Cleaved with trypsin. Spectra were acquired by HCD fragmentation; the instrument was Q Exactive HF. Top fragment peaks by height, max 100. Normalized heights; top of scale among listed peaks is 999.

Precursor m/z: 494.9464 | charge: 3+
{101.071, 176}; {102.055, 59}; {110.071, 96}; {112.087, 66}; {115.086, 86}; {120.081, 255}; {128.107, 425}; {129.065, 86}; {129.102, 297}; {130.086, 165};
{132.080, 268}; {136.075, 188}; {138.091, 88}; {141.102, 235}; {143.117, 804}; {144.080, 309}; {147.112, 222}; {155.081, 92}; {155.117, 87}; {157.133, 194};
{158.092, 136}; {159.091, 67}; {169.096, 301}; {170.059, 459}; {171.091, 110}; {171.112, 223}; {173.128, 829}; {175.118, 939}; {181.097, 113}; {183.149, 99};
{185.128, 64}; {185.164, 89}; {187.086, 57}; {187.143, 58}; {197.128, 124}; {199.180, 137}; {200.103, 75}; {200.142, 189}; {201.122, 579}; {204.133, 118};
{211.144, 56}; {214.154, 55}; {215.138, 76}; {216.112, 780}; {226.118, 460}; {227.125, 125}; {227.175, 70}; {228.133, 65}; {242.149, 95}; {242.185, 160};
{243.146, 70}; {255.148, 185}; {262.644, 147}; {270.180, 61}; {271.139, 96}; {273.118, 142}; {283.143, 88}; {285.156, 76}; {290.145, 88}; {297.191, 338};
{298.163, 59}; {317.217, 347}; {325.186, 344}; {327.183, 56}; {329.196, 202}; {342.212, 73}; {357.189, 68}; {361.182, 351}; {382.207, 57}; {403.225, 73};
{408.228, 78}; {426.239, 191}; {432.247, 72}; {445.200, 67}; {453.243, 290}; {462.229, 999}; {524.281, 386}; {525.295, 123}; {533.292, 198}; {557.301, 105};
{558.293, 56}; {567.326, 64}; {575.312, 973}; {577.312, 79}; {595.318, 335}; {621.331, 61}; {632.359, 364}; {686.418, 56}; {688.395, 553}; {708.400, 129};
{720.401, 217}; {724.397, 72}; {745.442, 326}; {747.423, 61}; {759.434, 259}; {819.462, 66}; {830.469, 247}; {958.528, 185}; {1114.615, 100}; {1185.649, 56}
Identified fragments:
* 175.118 = y1 +R
* 290.145 = y2 +D
* 361.182 = y3 +A
* 181.097 = y3^2
* 462.229 = y4 +T
* 575.312 = y5 +L
* 688.395 = y6 +I
* 759.434 = y7 +A
* 830.469 = y8 +A
* 958.528 = y9 +Q
* 1114.615 = y11 +GV
* 1185.649 = y12 +A
* 201.122 = b2 +VT
* 724.397 = b8
* 158.092 = y1-NH3
* 273.118 = y2-NH3
* 445.200 = y4-NH3
* 557.301 = y5-H2O
* 173.128 = a2
* 270.180 = a3
* 226.118 = internal PAG
* 228.133 = internal AGV
* 271.139 = internal QAA
* 285.156 = internal GVQ
* 325.186 = internal PAGV
* 453.243 = internal PAGVQ
* 524.281 = internal PAGVQA
* 101.071 = Imm-Q
* 112.087 = Imm-R-NH3
Peptide: VTPAGVQAAILTADR - almost certain
Modifications: none
Theoretical neutral mass: 1481.8202 Da
Mass error: -1.9 ppm
Matched intensity: 43%
Backbone bonds with an ion: 12 of 14
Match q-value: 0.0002